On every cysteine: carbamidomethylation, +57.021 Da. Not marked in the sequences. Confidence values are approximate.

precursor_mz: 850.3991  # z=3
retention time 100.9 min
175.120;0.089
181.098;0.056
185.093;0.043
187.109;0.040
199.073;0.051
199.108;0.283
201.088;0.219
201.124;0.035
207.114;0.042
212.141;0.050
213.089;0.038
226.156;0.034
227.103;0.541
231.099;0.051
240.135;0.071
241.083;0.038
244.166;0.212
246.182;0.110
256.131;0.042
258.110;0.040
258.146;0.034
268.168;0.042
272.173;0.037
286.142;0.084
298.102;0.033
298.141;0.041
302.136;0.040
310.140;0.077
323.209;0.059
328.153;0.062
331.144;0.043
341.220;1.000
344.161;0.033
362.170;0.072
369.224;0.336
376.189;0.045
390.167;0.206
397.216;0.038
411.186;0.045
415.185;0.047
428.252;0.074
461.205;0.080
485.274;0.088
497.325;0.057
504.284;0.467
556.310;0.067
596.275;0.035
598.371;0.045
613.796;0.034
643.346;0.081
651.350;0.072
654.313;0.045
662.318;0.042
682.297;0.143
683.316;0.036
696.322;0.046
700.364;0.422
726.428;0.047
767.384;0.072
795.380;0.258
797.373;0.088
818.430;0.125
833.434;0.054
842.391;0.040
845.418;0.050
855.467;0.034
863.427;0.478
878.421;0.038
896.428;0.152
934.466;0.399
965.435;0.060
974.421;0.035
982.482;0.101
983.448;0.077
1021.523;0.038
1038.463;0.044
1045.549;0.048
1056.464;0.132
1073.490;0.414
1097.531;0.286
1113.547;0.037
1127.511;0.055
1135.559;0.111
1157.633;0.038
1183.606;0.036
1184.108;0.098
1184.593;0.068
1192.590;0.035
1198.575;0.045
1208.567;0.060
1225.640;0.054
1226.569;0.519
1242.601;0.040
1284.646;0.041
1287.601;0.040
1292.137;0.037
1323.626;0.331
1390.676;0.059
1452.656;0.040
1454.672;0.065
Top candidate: VGEVCHITCK[Acetyl]PEYAYGSAGSPPK, 0.99
Modified residues: acetylation on K10; Precursor mass error: +1.1 ppm; Cleavages seen: 17 of 22; Protein: Peptidyl-prolyl cis-trans isomerase FKBP4 (FKBP4, Q02790)
Fragment ions:
y2 244.166
y3 341.220
y4 428.252
y5 485.274
y6 556.310
y7 643.346
y8 700.364
y9 863.427
y10 934.466
y11 1097.531
b3 286.142
b6 682.297
b7 795.380
b8 896.428
b9 1056.464
b10 1226.569
b10^2 613.796
b11 1323.626
b11^2 662.318
b12 1452.656
y2-H2O 226.156
y3-H2O 323.209
y9-H2O 845.418
b8-H2O 878.421
b9-H2O 1038.463
b10-H2O 1208.567
a3 258.146
a7 767.384
a10 1198.575
internal SP 185.093
internal PE-CO 199.108
internal PE 227.103
internal K[Acetyl]P 268.168
internal CK[Acetyl] 331.144
internal PEY 390.167
internal PEYA 461.205

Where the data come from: The material is from Homo sapiens. Conditions of this sample: material: cell line; strain: CAOV3. Protein digestion was performed with trypsin. Method used for fragmentation: HCD.